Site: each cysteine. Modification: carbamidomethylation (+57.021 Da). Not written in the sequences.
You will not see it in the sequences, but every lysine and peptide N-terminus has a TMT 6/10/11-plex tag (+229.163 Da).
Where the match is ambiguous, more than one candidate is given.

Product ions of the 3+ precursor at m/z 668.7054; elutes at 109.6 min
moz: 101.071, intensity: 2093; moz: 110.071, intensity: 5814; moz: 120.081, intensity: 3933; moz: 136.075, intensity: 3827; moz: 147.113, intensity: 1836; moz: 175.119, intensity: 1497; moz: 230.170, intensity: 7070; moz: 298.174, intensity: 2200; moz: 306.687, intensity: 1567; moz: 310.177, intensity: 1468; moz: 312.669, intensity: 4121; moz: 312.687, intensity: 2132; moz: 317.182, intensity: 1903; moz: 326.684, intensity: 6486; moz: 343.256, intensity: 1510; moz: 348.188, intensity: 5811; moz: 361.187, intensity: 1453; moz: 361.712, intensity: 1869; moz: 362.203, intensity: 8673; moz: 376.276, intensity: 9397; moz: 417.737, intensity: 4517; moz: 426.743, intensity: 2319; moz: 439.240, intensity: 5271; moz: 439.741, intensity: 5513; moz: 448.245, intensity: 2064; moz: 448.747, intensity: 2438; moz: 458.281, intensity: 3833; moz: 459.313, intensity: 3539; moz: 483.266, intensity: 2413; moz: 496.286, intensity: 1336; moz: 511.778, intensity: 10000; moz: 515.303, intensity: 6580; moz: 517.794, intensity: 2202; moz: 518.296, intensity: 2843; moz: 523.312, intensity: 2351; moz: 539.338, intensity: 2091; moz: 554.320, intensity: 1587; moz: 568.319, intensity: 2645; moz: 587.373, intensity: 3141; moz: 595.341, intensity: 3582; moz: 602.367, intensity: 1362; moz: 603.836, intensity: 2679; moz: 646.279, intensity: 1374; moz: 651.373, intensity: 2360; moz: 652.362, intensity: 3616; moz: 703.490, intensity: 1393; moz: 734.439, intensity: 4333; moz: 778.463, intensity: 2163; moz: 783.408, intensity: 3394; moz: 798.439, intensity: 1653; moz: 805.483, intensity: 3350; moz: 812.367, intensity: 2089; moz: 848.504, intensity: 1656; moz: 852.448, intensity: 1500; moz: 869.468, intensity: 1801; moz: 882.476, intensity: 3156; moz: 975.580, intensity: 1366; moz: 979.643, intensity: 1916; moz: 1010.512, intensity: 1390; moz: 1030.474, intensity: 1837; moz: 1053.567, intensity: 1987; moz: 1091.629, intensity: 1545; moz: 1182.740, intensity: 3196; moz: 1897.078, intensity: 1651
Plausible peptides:
- LN(+0.98)HQLEGLAFQM(+15.99)K (99%)
Calculated monoisotopic mass: 2003.0916 Da
Mass error: +1.4 ppm
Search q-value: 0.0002
Order not fixed by the main ion series: L5-E6
Identified fragments:
| m/z | ion |
|---|---|
| 376.276 | y1 |
| 523.312 | y2 |
| 651.373 | y3 |
| 798.439 | y4 |
| 869.468 | y5 |
| 343.256 | b1 |
| 458.281 | b2 |
| 595.341 | b3 |
| 298.174 | b3(2+) |
| 362.203 | b4(2+) |
| 483.266 | b6(2+) |
| 511.778 | b7(2+) |
| 568.319 | b8(2+) |
| 603.836 | b9(2+) |
| 459.313 | y2-64 |
| 587.373 | y3-64 |
| 734.439 | y4-64 |
| 805.483 | y5-64 |
| 852.448 | y5-17 |
| 975.580 | y7-64 |
| 101.071 | imm. Q |
| 110.071 | imm. H |
| 120.081 | imm. F |
| 230.170 | whole tag |

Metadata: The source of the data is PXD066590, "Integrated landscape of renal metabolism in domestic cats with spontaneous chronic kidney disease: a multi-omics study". Species: Felis catus. Enzyme: trypsin. Measured on Orbitrap Fusion Lumos.